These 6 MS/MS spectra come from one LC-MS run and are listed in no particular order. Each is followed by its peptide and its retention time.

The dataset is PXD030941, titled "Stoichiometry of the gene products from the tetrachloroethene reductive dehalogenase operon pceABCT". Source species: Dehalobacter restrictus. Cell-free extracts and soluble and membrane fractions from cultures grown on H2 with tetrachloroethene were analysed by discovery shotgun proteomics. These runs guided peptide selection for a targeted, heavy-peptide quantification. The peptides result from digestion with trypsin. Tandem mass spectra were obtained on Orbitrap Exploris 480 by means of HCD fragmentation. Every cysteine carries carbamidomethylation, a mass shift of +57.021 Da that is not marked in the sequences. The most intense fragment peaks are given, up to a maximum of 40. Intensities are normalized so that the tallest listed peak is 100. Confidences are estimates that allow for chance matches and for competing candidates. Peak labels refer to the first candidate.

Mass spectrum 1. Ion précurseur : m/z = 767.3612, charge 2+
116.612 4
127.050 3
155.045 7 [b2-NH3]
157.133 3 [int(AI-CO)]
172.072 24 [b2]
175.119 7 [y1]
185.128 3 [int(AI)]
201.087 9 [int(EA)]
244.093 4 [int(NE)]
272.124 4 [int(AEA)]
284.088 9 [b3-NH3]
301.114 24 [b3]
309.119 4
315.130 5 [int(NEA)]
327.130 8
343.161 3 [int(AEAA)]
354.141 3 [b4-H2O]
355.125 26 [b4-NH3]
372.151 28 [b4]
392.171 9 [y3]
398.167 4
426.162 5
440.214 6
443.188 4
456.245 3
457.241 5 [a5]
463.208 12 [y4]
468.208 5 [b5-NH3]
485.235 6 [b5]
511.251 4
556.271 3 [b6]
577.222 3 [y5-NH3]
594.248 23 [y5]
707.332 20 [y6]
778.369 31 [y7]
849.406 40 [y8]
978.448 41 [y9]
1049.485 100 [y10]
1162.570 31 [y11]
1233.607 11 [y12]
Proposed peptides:
#1 GNEAIAEAAIMAGCR, 0.99
tR = 58.9 min

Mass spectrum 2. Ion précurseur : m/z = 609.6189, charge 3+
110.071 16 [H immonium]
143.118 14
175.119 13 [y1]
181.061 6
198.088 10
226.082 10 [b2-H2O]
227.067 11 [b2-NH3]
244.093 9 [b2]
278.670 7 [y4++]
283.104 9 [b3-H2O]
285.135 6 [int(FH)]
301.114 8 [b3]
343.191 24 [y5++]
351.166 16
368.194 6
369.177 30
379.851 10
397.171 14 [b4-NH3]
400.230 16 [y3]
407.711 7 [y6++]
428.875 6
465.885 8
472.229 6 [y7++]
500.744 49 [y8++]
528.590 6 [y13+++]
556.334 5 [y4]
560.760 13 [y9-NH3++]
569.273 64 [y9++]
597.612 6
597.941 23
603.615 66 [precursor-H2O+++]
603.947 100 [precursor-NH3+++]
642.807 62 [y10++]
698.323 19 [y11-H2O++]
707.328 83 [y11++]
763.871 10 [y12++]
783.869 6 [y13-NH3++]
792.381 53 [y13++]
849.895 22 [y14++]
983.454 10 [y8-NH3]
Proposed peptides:
#1 QDGIEFHGEEERPQR, 0.99
tR = 41.6 min

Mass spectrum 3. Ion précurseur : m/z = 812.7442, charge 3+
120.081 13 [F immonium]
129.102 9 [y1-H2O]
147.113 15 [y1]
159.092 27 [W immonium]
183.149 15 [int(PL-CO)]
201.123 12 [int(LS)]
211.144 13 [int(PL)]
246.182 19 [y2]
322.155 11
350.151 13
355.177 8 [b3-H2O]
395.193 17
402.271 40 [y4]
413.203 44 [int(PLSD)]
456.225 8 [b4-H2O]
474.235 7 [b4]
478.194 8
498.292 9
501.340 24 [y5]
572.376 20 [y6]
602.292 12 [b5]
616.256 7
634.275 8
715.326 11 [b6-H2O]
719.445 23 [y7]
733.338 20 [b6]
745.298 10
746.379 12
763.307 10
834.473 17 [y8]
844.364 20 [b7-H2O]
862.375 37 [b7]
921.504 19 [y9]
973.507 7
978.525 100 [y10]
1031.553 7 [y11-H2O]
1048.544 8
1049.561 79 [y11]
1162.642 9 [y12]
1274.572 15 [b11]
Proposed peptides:
#1 VSWTQMEPLSDIAGSDFAVGVVK, 0.99
tR = 74.0 min

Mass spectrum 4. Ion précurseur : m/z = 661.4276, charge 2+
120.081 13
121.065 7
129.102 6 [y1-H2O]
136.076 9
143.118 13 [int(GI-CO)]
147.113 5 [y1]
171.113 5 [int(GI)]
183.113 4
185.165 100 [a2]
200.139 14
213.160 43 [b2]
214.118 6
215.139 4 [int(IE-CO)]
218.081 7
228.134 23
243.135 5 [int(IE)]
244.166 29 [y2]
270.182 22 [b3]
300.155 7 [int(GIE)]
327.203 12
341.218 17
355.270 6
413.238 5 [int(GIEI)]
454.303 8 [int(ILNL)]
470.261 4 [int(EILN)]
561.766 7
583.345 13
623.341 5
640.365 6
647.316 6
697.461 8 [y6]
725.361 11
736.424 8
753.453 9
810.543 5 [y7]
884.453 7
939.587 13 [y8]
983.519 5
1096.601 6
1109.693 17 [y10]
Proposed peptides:
#1 LVGIEILNLIPK, 0.99
Likely interfering peptide: VQLVGFGTFEVK (2+, m/z 662.37): b2 228.13, b3 341.22, y5 623.34, y8 884.45, y9 983.52, y10 1096.60
tR = 77.5 min

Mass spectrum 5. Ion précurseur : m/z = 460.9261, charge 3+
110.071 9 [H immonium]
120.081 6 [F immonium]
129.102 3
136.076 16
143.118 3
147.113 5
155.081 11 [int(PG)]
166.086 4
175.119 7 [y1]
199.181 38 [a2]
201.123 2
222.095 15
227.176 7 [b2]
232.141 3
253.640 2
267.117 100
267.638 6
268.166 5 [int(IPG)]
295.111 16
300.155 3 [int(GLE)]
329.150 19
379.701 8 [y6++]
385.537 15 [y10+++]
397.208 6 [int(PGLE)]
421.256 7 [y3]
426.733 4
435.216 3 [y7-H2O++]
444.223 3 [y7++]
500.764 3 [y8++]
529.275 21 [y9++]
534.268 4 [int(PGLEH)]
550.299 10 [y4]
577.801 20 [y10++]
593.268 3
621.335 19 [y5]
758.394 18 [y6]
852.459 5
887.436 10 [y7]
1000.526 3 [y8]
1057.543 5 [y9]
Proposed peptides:
#1 LIPGLEHAEFVR, 0.99
tR = 58.1 min

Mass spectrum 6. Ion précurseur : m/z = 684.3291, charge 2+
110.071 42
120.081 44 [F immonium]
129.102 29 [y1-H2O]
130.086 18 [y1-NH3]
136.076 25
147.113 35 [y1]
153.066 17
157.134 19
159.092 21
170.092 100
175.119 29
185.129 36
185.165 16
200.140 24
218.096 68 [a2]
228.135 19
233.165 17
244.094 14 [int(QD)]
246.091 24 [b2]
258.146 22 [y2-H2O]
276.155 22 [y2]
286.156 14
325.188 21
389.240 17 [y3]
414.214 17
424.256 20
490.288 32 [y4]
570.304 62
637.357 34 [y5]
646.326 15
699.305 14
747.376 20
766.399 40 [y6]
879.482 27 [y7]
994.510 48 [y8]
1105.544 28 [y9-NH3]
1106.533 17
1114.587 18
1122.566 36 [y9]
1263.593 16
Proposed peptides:
#1 NMQDIEFTIEK, 0.99
tR = 60.1 min